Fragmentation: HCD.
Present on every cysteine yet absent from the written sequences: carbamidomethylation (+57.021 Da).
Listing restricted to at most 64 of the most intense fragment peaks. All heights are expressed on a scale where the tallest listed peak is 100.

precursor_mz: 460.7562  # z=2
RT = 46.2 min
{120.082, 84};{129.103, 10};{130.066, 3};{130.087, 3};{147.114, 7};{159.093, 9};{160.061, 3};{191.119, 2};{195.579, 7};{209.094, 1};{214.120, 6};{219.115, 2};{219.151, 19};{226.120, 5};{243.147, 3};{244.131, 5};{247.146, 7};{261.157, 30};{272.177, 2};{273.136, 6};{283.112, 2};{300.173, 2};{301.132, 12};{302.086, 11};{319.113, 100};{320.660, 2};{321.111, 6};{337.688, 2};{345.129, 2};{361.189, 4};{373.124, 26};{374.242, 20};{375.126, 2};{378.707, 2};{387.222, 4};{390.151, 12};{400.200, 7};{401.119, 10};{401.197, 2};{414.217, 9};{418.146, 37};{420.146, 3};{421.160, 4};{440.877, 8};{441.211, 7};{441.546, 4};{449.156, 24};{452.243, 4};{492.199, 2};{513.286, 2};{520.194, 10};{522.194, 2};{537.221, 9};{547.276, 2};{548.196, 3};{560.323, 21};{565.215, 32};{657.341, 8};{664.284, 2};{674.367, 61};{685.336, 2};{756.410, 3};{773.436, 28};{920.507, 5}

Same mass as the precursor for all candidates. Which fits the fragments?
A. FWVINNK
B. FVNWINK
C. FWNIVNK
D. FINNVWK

Answer: B, FVNWINK.

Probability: 0.99
Peaks accounted for: 120.082 -> imm. F, 129.103 -> y1-H2O, 130.087 -> y1-NH3, 147.114 -> y1, 159.093 -> imm. W, 214.120 -> internal-VN, 219.151 -> a2, 243.147 -> y2-H2O, 244.131 -> y2-NH3, 247.146 -> b2, 261.157 -> y2, 272.177 -> internal-WI-CO, 273.136 -> internal-NW-CO, 300.173 -> internal-WI, 301.132 -> internal-NW, 337.688 -> y5++, 361.189 -> b3, 374.242 -> y3, 378.707 -> y6-NH3++, 387.222 -> y6++, 400.200 -> internal-VNW, 414.217 -> internal-NWI, 452.243 -> parent-NH3++, 513.286 -> internal-VNWI, 560.323 -> y4, 657.341 -> y5-NH3, 674.367 -> y5, 756.410 -> y6-NH3, 773.436 -> y6, 920.507 -> parent